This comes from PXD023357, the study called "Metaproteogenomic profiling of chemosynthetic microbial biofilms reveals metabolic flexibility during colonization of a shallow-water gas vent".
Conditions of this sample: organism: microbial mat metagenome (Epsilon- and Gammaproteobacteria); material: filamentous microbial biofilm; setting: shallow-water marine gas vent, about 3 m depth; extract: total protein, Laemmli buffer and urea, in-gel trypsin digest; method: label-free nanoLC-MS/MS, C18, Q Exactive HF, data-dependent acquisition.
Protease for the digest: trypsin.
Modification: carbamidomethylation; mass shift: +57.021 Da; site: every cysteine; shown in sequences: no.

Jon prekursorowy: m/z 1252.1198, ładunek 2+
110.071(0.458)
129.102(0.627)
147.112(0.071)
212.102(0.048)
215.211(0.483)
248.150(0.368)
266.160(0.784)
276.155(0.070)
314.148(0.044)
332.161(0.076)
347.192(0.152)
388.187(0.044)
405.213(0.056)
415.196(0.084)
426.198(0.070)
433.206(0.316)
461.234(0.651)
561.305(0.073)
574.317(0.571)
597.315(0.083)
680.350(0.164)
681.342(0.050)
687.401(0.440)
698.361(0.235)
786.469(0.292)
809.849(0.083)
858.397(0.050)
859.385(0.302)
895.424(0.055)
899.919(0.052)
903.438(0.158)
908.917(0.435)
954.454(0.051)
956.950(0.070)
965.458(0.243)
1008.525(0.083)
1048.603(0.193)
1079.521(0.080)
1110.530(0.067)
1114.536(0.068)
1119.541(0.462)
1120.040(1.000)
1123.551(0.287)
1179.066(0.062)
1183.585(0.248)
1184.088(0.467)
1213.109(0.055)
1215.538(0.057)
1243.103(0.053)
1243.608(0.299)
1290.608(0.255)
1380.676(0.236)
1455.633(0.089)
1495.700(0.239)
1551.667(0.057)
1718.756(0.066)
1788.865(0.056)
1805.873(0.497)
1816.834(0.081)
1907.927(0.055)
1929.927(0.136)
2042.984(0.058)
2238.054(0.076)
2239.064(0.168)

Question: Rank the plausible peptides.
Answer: HKPSFTPNVDCGDYVVIINAEK
Estimated probability: 99%
Runners-up: n/a

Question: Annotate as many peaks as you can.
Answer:
147.112  y1
276.155  y2
347.192  y3
461.234  y4
574.317  y5
687.401  y6
786.469  y7
1048.603  y9
1380.676  y12
1495.700  y13
1805.873  y16
903.438  y16++
2238.054  y20
1119.541  y20++
1183.585  y21++
266.160  b2
597.315  b5
698.361  b6
1008.525  b9
1123.551  b10
1455.633  b13
809.849  b14++
859.385  b15++
1816.834  b16
908.917  b16++
1929.927  b17
965.458  b17++
2042.984  b18
1114.536  b20++
1179.066  b21++
129.102  y1-H2O
1110.530  y20-H2O++
248.150  b2-H2O
680.350  b6-H2O
681.342  b6-NH3
899.919  b16-H2O++
956.950  b17-NH3++
1243.103  precursor-H2O++
1243.608  precursor-NH3++
212.102  int PN
314.148  int PSF-H2O
332.161  int PSF
426.198  int PNVD
433.206  int PSFT
110.071  Imm-H
1120.040  y20++ isotope
1184.088  y21++ isotope
2239.064  y20 isotope

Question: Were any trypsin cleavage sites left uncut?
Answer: No, none.